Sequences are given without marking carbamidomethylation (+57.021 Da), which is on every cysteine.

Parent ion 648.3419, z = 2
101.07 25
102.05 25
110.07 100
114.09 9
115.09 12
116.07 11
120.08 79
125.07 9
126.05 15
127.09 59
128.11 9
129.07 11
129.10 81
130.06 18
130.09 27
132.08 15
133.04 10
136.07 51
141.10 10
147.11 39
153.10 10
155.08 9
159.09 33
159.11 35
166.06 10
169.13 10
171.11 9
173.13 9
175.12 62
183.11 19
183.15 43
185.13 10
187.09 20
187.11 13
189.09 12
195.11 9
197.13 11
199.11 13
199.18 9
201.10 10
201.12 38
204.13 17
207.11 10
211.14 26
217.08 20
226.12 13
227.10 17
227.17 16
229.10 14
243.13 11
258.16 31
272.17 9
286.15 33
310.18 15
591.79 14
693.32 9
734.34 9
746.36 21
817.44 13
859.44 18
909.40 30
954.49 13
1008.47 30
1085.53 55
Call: LPPELGSGCPLR (confidence 99%)
Calculated monoisotopic mass: 1294.6704 Da | Error: -0.9 ppm | Intensity explained: 21% | Cleavages seen: 6 of 11 | Protein match: FRAS1-related extracellular matrix protein 2 (FREM2, Q5SZK8)
Identified fragments: 102.05 (Imm-E) | 133.04 (Imm-C(cam)) | 175.12 (y_1) | 183.15 (a_2) | 211.14 (b_2) | 591.79 (y_11^2) | 746.36 (y_7) | 859.44 (y_8) | 1008.47 (b_10) | 1085.53 (y_10)

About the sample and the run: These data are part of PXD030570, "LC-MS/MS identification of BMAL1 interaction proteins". Sample species: Homo sapiens. Proteolysis: trypsin. Tandem mass spectra were obtained on Q Exactive by means of HCD fragmentation.